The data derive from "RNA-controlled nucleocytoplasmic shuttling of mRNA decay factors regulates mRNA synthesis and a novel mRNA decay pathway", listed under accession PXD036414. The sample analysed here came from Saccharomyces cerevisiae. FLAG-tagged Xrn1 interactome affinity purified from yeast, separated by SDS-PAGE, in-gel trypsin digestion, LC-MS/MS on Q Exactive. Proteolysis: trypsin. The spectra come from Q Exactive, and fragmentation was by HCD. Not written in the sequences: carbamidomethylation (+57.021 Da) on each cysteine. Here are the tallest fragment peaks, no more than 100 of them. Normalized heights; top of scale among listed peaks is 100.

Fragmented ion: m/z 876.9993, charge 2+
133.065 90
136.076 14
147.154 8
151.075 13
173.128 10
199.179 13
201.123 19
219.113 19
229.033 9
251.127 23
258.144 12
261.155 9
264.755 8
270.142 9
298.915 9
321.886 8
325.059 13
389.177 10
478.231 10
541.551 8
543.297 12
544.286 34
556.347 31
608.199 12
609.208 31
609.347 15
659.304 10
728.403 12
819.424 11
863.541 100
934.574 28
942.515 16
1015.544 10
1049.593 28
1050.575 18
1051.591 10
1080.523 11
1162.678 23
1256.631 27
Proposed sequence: AFLSTALDAPPLPALQK, 0.90
Mods: none
Formula: C82H133N19O23
Calculated monoisotopic mass: 1751.9822 Da
Precursor error: +1.1 ppm
Matched intensity: 33%
Bonds covered: 6 of 16
Neutral mass: 1751.984 Da
Residues the ladder does not order: A1-F2, L3-A6, P10-L12, P13-K17
Ions assigned:
y_5 556.347
y_8 863.541
y_9 934.574
y_10 1049.593
y_11 1162.678
b_2 219.113
b_8 819.424
y_2-NH3 258.144